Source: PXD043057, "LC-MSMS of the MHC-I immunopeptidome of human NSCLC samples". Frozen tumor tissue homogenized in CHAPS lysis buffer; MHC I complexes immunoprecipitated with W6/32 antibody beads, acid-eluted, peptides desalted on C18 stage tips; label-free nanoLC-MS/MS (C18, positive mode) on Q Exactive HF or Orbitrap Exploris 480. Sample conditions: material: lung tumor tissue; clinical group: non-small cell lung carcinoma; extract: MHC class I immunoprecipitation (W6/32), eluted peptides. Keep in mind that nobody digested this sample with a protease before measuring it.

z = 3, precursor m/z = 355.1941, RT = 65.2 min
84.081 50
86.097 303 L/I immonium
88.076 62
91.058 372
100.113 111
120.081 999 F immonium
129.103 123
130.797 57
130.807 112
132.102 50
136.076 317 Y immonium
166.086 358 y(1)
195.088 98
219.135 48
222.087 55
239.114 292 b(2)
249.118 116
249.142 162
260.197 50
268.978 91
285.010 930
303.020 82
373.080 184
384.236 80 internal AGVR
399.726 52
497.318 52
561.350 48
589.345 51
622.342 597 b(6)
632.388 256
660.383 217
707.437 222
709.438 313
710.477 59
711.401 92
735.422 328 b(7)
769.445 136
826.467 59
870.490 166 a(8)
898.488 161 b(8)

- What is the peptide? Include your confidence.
  THAGVRLYF (confidence 0.99)